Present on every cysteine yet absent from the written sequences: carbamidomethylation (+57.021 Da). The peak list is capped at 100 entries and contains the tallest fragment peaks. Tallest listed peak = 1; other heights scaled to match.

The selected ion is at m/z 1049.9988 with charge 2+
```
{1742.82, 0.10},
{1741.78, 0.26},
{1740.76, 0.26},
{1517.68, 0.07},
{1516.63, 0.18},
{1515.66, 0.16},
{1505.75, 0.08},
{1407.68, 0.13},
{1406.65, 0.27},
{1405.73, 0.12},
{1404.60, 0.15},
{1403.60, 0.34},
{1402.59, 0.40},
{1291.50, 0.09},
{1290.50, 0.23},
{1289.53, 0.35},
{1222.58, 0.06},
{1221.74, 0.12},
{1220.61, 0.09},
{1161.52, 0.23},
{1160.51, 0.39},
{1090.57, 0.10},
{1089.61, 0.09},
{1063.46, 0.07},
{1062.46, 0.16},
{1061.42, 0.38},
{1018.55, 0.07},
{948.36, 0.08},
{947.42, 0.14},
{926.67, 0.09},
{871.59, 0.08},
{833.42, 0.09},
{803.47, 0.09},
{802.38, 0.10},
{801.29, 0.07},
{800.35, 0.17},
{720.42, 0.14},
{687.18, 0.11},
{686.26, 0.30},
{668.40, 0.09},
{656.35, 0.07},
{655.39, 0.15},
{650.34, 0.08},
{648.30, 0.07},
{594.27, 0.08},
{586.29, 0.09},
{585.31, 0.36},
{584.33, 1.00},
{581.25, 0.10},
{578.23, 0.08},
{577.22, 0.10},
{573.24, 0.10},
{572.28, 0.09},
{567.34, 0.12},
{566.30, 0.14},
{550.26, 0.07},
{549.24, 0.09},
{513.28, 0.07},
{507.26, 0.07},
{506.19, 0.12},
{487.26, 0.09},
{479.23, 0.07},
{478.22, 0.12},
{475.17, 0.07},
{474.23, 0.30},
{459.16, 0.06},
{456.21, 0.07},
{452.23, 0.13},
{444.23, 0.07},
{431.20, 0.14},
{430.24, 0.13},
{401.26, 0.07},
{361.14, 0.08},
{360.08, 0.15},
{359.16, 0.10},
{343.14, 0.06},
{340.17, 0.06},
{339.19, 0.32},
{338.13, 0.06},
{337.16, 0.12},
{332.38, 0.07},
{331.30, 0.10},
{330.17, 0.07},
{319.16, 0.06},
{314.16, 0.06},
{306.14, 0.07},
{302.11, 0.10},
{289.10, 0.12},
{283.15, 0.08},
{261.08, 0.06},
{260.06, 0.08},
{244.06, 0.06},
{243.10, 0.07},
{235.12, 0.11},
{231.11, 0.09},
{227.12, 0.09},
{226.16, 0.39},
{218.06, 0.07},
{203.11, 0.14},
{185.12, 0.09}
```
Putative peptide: VMQPQILEVNFNPDCER(+10.01)
Confidence: high
Competing matches: none
Theoretical neutral mass: 2097.9851 Da
Precursor mass error: -1.0 ppm
Bond coverage: 13 of 16
Source protein: Tubulin--tyrosine ligase-like protein 12 (TTLL12, Q14166)
Protein positions: 598-614
Species: Homo sapiens
Precursor neutral mass: 2097.983 Da
Fragment assignments:
185.12  y1 +R(+10.01)
314.16  y2 +E
474.23  y3 +C
686.26  y5 +PD
800.35  y6 +N
947.42  y7 +F
1061.42  y8 +N
1160.51  y9 +V
1289.53  y10 +E
1402.59  y11 +L
1515.66  y12 +I
1740.76  y14 +PQ
231.11  b2 +VM
359.16  b3 +Q
584.33  b5 +PQ
566.30  b5-H2O
203.11  a2
331.30  a3
475.17  y3 M+1
585.31  b5 M+1
687.18  y5 M+1
801.29  y6 M+1
948.36  y7 M+1
1062.46  y8 M+1
1161.52  y9 M+1
1290.50  y10 M+1
1403.60  y11 M+1
1516.63  y12 M+1
1741.78  y14 M+1

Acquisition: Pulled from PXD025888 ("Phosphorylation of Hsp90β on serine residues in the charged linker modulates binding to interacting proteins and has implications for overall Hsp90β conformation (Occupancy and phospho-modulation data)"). Sample origin: Homo sapiens. Mass spectrometer used: Orbitrap Fusion. Fragment m/z values are accurate only to about 0.5.